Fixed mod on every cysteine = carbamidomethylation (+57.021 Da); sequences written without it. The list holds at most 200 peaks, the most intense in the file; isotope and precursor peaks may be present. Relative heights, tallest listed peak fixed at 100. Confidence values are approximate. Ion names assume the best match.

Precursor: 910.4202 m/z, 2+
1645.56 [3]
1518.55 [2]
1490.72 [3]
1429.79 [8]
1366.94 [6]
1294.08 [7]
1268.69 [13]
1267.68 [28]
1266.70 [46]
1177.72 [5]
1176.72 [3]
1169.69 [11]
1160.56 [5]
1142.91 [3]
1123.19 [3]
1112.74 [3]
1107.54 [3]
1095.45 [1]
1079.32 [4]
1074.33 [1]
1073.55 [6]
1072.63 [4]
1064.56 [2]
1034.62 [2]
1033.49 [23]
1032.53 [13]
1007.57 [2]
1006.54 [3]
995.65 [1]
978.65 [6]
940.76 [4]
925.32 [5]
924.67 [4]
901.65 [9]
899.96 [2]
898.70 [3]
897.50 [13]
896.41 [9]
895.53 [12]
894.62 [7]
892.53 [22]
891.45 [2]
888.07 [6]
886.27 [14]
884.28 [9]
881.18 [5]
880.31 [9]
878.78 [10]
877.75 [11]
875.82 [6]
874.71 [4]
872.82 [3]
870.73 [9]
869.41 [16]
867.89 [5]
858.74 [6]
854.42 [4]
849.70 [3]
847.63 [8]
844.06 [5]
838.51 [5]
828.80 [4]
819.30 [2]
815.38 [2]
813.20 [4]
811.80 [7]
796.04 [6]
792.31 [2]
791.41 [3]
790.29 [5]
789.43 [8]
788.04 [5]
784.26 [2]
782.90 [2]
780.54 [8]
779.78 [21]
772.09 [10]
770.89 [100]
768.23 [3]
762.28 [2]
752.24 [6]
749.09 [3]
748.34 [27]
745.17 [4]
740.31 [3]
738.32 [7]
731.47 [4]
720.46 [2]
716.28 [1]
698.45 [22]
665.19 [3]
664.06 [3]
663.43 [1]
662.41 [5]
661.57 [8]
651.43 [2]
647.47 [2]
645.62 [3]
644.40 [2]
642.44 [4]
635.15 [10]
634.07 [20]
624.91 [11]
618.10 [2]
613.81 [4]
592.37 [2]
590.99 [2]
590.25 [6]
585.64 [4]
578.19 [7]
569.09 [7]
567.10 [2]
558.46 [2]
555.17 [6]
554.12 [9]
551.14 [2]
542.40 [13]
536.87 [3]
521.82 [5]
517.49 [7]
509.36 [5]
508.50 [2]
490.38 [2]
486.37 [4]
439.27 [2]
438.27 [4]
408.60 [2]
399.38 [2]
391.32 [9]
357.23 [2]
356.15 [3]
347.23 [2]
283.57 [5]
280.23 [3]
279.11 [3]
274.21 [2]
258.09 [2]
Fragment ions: y7 (748.34), y8 +F (895.53), y9 +H (1032.53), y10 +H (1169.69), y11 +P (1266.70), y11^2+ (634.07), y12 +Y (1429.79), y13^2+ +Q (779.78), b3 +FDQ (391.32), b8 (1072.63), y6-NH3 (644.40), y7-NH3 (731.47), y11-H2O^2+ (624.91), a7 (897.50), precursor-H2O^2+ (901.65), y11 isotope (1267.68)
Ranked matches:
* FDQYPHHFSGGMLQR, probability 0.99
Modified residues: none
Formula: C82H114N24O22S
Calculated mass: 1818.8260 Da
Error: -0.1 ppm
Explained intensity: 25%
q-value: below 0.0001
Observed mass: 1818.826 Da

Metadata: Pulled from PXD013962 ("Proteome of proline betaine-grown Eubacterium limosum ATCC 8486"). Taxonomy: Eubacterium limosum. Protease: trypsin. Mass spectrometer used: Orbitrap Fusion. Fragment tolerance: 0.5 m/z.